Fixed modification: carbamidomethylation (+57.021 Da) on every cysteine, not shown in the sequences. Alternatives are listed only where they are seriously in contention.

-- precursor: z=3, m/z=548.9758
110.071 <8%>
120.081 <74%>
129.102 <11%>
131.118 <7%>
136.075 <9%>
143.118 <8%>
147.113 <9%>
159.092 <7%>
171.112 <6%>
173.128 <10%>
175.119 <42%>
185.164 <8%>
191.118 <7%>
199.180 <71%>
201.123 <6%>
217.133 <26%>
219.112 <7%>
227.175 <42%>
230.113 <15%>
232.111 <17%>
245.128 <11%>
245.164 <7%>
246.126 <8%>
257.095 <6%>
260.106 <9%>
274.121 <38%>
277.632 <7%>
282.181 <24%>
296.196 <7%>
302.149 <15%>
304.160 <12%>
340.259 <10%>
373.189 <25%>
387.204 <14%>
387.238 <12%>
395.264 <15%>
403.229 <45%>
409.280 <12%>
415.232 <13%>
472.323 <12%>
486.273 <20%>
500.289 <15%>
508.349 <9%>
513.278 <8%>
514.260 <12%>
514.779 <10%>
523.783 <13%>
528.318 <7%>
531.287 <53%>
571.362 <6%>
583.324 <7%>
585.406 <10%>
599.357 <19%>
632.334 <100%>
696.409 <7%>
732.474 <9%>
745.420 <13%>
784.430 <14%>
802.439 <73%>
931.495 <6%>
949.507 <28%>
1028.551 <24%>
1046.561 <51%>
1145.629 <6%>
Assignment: IIICVPFGLTQVER, very strong
Mods: only the fixed ones; Calculated mass: 1643.9069 Da; Mass error: -0.8 ppm; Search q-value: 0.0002; Order not fixed by the main ion series: none
Peak assignments: 632.33 -> y(5) | 120.08 -> imm(F) | 802.44 -> y(7) | 199.18 -> a(2) | 531.29 -> y(4) | 1046.56 -> y(9) | 403.23 -> y(3) | 227.18 -> b(2) | 175.12 -> y(1) | 274.12 -> internal IC | 949.51 -> y(8) | 217.13 -> internal PF-CO | 373.19 -> internal ICV | 1028.55 -> y(9)-H2O | 486.27 -> internal IICV | 599.36 -> b(5) | 232.11 -> internal CV-CO | 500.29 -> b(4) | 302.15 -> internal PFG | 230.11 -> internal TQ | 784.43 -> y(7)-H2O | 387.20 -> internal IIC | 745.42 -> y(6) | 415.23 -> internal PFGL | 523.78 -> y(9)²⁺ | 514.26 -> y(4)-NH3 | 304.16 -> y(2) | 245.13 -> internal PF | 514.78 -> y(9)-H2O²⁺ | 340.26 -> b(3) | 260.11 -> internal CV | 143.12 -> internal GL-CO | 513.28 -> y(4)-H2O | 246.13 -> internal IC-CO | 696.41 -> b(6) | 931.50 -> y(8)-H2O | 571.36 -> a(5) | 171.11 -> internal GL | 1145.63 -> y(10)

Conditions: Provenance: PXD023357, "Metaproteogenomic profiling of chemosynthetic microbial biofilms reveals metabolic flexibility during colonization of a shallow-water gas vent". Sample conditions: organism: microbial mat metagenome (Epsilon- and Gammaproteobacteria); material: filamentous microbial biofilm; setting: shallow-water marine gas vent, about 3 m depth; extract: total protein, Laemmli buffer and urea, in-gel trypsin digest; method: label-free nanoLC-MS/MS, C18, Q Exactive HF, data-dependent acquisition. Enzyme used for proteolysis: trypsin.